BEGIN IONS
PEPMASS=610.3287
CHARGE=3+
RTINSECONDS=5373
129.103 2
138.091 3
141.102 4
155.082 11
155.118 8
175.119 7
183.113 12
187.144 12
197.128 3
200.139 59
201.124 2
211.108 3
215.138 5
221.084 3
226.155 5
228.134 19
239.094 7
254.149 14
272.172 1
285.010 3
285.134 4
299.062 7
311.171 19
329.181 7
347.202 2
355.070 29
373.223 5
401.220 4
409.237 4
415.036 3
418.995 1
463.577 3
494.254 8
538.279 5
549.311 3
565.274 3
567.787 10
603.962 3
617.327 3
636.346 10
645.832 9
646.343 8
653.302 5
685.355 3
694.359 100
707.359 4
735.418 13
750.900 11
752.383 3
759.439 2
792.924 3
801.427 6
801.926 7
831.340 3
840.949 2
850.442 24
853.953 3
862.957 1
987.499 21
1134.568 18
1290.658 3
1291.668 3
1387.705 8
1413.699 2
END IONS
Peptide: NLTLPGVFHDVSFQVR 99%
Chemical formula: C84H129N23O23 | Calculated monoisotopic mass: 1827.9632 Da | Mass error: +0.6 ppm | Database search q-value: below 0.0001 | Order not shown by the fragments: N1-L2, F13-V15
Identified fragments: 155.082 PG internal; 175.119 y1; 187.144 LT-CO internal; 197.128 LT-H2O internal; 200.139 a2; 211.108 b2-NH3; 215.138 LT internal; 228.134 b2; 254.149 PGV internal; 285.134 FH internal; 311.171 b3-H2O; 329.181 b3; 401.220 PGVF internal; 494.254 y8(2+); 538.279 PGVFH internal; 549.311 y4; 567.787 y9(2+); 617.327 y10(2+); 636.346 y5; 645.832 y11(2+); 653.302 PGVFHD internal; 685.355 y12-H2O(2+); 694.359 y12(2+); 735.418 y6; 750.900 y13(2+); 801.427 y14(2+); 801.926 y14(2+) 13C; 850.442 y7; 987.499 y8; 1134.568 y9; 1290.658 y11; 1291.668 y11 13C; 1387.705 y12

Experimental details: Sample: Paracoccus denitrificans SD1. Recorded for this sample: material: cells. For digestion, trypsin was used. MS2 spectra: HCD, acquired on Orbitrap Exploris 480.